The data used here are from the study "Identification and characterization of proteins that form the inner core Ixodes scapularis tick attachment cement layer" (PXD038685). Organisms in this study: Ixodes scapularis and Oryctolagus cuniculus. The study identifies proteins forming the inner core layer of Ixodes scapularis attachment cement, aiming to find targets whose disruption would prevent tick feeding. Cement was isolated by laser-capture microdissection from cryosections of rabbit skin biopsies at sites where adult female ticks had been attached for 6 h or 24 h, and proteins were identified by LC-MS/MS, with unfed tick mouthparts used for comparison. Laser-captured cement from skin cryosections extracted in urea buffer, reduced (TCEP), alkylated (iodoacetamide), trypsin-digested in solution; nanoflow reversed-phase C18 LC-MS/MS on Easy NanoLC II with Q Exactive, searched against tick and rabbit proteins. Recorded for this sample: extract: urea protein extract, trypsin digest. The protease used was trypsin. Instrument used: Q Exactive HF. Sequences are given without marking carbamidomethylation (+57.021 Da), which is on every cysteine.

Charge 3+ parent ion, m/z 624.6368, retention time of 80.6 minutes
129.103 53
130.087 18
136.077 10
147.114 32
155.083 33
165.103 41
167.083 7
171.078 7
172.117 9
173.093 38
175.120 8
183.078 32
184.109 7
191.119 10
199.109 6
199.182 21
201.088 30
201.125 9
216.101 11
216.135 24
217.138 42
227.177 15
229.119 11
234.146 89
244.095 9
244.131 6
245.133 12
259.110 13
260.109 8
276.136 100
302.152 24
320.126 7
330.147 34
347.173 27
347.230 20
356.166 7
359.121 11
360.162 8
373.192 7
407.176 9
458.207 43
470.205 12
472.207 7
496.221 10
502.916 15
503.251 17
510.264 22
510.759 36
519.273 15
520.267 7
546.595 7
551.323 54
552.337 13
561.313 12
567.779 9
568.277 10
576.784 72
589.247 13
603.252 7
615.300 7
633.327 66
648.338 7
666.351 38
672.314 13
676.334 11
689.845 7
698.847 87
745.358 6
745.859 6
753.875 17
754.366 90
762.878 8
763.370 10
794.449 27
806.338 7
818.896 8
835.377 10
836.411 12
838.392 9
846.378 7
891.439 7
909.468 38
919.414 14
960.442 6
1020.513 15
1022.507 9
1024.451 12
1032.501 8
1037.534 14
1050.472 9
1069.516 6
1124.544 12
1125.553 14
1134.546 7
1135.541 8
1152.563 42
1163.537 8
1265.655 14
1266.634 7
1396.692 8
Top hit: EAFQMIDQDKDGFISK - 99%
Modifications: none; Elemental formula: C82H126N20O28S; Mass error: +6.1 ppm; Matched intensity: 74%; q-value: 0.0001; Neutral mass: 1870.889 Da
Marked peaks: 129.10 [y1-H2O] | 130.09 [y1-NH3] | 147.11 [y1] | 173.09 [a2] | 183.08 [b2-H2O] | 201.09 [b2] | 201.13 [int(IS)] | 216.10 [int(DQ-CO)] | 216.14 [y2-H2O] | 217.14 [int(MI-CO)] | 229.12 [int(ID)] | 234.15 [y2] | 244.10 [int(DQ)] | 244.13 [int(DK)] | 245.13 [int(MI)] | 260.11 [int(QM)] | 276.14 [int(FQ)] | 320.13 [int(DGF)] | 330.15 [b3-H2O] | 347.17 [int(AFQ)] | 347.23 [y3] | 359.12 [int(DQD)] | 360.16 [int(MID)] | 373.19 [int(QMI)] | 407.18 [int(FQM)] | 458.21 [b4-H2O] | 472.21 [int(IDQD)] | 510.26 [y9-H2O²⁺] | 510.76 [y9-NH3²⁺] | 519.27 [y9²⁺] | 551.32 [y5] | 567.78 [y10-H2O²⁺] | 568.28 [y10-NH3²⁺] | 576.78 [y10²⁺] | 589.25 [b5-H2O] | 633.33 [y11²⁺] | 648.34 [y6-H2O] | 666.35 [y6] | 689.85 [y12-H2O²⁺] | 698.85 [y12²⁺] | 753.88 [y13-H2O²⁺] | 754.37 [y13-NH3²⁺] | 762.88 [y13²⁺] | 794.45 [y7] | 835.38 [b7] | 836.41 [y14²⁺] | 909.47 [y8] | 1020.51 [y9-NH3] | 1037.53 [y9] | 1134.55 [y10-H2O] | 1135.54 [y10-NH3] | 1152.56 [y10] | 1265.66 [y11] | 1396.69 [y12]